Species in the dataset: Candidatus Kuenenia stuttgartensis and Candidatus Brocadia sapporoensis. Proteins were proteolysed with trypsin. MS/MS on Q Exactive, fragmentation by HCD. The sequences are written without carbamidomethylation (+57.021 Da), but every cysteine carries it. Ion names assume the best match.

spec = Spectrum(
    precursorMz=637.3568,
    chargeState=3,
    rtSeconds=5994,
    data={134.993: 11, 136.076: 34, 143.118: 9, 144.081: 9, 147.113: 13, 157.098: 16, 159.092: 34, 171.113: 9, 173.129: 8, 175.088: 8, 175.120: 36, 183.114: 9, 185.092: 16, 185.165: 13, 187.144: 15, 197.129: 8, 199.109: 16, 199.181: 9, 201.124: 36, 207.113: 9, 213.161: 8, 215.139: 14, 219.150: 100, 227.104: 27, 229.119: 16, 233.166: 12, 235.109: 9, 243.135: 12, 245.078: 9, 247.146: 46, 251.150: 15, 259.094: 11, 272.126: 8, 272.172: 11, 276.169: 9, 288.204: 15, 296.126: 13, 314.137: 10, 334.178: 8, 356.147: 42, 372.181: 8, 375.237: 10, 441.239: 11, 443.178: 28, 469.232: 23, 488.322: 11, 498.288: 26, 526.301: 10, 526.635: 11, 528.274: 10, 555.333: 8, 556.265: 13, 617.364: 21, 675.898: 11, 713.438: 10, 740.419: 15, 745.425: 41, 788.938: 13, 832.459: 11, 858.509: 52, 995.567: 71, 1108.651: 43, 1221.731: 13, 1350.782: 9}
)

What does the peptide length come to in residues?
Residue count: 16.

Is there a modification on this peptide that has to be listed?
Modifications to report: none.

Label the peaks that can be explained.
175.120 = y1 +R, 276.169 = y2 +T, 375.237 = y3 +V, 488.322 = y4 +L, 617.364 = y5 +E, 745.425 = y6 +Q, 858.509 = y7 +L, 995.567 = y8 +H, 498.288 = y8^2+, 1108.651 = y9 +I, 1221.731 = y10 +I, 1350.782 = y11 +E, 675.898 = y11^2+, 740.419 = y12^2+ +E, 788.938 = y13^2+ +P, 526.301 = y13^3+, 832.459 = y14^2+ +S, 247.146 = b2 +VF, 334.178 = b3 +S, 219.150 = a2, 157.098 = int SP-CO, 173.129 = int VT-CO, 183.114 = int VT-H2O, 185.092 = int SP, 185.165 = int LV-CO, 199.109 = int PE-CO, 201.124 = int VT, 207.113 = int FS-CO, 213.161 = int LV, 215.139 = int EI-CO, 227.104 = int PE, 235.109 = int FS, 243.135 = int EI, 251.150 = int IH, 259.094 = int EE, 296.126 = int SPE-H2O, 314.137 = int SPE, 356.147 = int PEE, 372.181 = int EEI, 443.178 = int SPEE, 469.232 = int PEEI, 526.635 = y13^3+ iso1

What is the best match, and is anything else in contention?
VFSPEEIIHLQELVTR, confident